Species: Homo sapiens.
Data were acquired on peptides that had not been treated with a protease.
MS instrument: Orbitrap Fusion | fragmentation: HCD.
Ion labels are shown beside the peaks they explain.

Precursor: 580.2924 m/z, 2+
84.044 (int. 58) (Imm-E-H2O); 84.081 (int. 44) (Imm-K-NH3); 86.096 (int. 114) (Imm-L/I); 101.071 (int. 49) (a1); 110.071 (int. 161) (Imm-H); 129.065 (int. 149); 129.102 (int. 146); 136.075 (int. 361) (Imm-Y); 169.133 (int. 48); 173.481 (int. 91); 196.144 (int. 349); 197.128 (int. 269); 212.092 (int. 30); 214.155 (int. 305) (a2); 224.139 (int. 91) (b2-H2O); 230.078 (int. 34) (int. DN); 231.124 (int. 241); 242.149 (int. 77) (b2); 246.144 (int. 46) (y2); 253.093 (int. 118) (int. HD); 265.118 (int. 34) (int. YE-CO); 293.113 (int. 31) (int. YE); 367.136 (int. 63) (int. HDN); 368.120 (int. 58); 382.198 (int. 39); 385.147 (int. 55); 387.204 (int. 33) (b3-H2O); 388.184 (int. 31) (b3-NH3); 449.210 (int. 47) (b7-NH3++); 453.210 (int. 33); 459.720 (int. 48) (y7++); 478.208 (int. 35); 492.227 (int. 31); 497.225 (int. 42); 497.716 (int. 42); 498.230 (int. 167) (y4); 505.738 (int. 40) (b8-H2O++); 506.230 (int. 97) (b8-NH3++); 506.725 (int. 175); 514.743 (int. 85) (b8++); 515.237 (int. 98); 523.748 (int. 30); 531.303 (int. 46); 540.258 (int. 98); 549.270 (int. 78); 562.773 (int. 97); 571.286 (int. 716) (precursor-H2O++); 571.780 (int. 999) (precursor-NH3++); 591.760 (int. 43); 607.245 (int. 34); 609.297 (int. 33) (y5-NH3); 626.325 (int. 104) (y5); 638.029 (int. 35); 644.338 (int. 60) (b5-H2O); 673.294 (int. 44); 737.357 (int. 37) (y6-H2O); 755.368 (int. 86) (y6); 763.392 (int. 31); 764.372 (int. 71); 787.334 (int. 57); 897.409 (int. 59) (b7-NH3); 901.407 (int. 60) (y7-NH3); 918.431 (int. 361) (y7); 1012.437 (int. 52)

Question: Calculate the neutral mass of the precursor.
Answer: Multiplying (m/z − 1.00728) by 2 gives a neutral mass of 1158.570 Da.

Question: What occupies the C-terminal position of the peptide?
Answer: Leucine or isoleucine, i.e. L/I.

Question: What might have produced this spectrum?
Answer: QIYEKHDNL
Certainty: 0.99

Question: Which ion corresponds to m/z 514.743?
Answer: Peak at m/z 514.743, assigned b8++: the first 8 residues (QIYEKHDN), charge 2+.